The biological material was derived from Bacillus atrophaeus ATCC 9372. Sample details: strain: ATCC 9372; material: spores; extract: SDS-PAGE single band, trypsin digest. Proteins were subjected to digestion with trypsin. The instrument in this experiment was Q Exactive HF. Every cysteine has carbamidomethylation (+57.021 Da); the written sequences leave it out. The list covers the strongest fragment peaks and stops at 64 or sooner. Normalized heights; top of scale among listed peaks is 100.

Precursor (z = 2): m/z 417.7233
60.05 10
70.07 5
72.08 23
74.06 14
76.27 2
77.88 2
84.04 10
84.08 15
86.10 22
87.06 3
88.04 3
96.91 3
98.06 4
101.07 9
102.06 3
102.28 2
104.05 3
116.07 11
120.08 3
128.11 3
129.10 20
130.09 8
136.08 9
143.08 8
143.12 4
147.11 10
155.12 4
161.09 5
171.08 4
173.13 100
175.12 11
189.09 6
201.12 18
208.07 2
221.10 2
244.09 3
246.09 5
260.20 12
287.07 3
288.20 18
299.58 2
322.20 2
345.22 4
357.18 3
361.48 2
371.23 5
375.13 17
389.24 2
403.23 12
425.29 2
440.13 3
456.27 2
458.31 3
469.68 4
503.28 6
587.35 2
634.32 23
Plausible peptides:
#1 TVMNELK (99%)
Modified residues: none | Matched intensity: 66% | Bond coverage: 5 of 6 | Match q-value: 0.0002 | Order not fixed by the main ion series: T1-V2
Fragment matches: 173.13 a2 | 634.32 y5 | 72.08 Imm-V | 86.10 Imm-L/I | 129.10 y1-H2O | 201.12 b2 | 375.13 int(MNE) | 84.08 Imm-K-NH3 | 74.06 a1 | 260.20 y2 | 147.11 y1 | 84.04 Imm-E-H2O | 130.09 y1-NH3 | 503.28 y4 | 371.23 y3-H2O | 246.09 int(MN) | 104.05 Imm-M | 87.06 Imm-N | 244.09 int(NE) | 357.18 int(NEL) | 102.06 Imm-E | 389.24 y3